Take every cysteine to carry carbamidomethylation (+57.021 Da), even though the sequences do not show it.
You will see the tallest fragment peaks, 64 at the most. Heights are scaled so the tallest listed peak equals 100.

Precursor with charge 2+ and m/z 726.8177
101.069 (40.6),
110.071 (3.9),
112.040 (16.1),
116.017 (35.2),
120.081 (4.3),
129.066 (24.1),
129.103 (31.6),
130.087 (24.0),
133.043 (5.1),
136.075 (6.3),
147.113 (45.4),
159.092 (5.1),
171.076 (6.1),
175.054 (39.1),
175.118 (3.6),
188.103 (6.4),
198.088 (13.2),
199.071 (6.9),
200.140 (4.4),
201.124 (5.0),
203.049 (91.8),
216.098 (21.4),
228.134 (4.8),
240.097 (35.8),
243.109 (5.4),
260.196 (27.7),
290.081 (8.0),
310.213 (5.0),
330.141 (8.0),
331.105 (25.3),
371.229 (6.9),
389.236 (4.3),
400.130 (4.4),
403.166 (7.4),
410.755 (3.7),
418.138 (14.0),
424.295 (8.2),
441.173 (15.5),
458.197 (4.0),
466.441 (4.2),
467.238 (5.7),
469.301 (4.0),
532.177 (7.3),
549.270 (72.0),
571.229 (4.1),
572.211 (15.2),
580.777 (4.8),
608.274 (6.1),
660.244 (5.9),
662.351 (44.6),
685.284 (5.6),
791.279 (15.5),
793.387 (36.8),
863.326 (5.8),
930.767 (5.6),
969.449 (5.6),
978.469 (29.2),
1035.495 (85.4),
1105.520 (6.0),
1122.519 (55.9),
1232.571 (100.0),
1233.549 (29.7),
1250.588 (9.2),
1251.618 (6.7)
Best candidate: [Acetyl]-CQSGGQMLCEIK
How sure: 0.99
Alternatives: -
Modifications: acetylation on the N-terminus; Precursor error: +0.1 ppm; Bonds covered: 11 of 11; Protein match: AT28824p (Pgm2a, Q86NU8); Position in protein: 21-32; Precursor neutral mass: 1451.621 Da
What each peak is: {"y(11)-18": 1232.571, "b(1)": 203.049, "y(9)": 1035.495, "y(4)": 549.270, "y(10)": 1122.519, "y(1)": 147.113, "y(5)": 662.351, "Q immonium": 101.069, "a(1)": 175.054, "y(6)": 793.387, "y(1)-18": 129.103, "y(11)-17": 1233.549, "y(8)": 978.469, "y(2)": 260.196, "b(2)": 331.105, "y(1)-17": 130.087, "int QS": 216.098, "b(7)": 791.279, "b(3)": 418.138, "int QS-18": 198.088, "y(11)": 1250.588, "int CE": 290.081, "int QSGG": 330.141, "int LCE": 403.166, "b(5)": 532.177, "y(3)-18": 371.229, "int QS-28": 188.103, "y(10)-17": 1105.520, "b(6)": 660.244, "int GGQ": 243.109, "C(cam) immonium": 133.043, "b(3)-18": 400.130, "y(3)": 389.236}

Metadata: This sample is of Drosophila melanogaster origin. Conditions of this sample: strain: w1118; material: sperm from seminal vesicles; time: 7 days old; medium: cornmeal medium. The protein sample was treated with trypsin for digestion. The spectra were recorded on Q Exactive.